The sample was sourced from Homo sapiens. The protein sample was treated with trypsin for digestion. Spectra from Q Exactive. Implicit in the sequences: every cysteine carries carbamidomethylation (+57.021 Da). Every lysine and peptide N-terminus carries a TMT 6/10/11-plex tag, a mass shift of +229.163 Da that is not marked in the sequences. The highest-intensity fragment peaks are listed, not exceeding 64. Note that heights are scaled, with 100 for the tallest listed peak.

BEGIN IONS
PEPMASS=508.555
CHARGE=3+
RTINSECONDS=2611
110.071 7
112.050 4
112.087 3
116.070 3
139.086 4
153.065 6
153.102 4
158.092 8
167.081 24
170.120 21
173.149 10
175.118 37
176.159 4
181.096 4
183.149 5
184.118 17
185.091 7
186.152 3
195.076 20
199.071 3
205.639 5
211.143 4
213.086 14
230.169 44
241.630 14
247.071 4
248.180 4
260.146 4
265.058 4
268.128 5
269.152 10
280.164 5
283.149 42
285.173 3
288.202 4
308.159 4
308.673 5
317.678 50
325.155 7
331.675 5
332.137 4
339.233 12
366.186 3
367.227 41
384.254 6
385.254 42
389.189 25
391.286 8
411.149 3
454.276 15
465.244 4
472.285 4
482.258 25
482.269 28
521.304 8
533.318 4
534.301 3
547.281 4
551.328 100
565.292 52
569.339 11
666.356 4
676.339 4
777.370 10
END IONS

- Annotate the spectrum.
  175.118 = y1; 288.202 = y2; 385.254 = y3; 325.155 = y5²⁺; 367.227 = b1; 184.118 = b1²⁺; 482.258 = b2; 241.630 = b2²⁺; 332.137 = b3²⁺; 158.092 = y1-NH3; 454.276 = y4-H3PO4; 551.328 = y5-H3PO4; 666.356 = y6-H3PO4; 565.292 = b3-H3PO4; 283.149 = b3-H3PO4²⁺; 331.675 = b4-H3PO4²⁺; 777.370 = b5-H3PO4; 389.189 = b5-H3PO4²⁺; 339.233 = a1; 183.149 = internal PL-CO; 185.091 = internal PD-CO; 211.143 = internal PL; 213.086 = internal PD; 265.058 = internal PS(+79.97); 110.071 = imm H; 112.087 = imm R-NH3; 230.169 = intact tag

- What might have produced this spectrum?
  HDT(+79.97)PDPS(+79.97)PLR
Confidence in the match: confident
Runners-up: none

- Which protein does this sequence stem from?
  BUD13 homolog (BUD13, Q9BRD0), residues 157 to 166.

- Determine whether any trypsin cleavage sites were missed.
  Count: 0.

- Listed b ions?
  b1, b2 and b3.

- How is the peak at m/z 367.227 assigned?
  The signal at m/z 367.227 corresponds to b1, namely the first residue (H), charge 1+.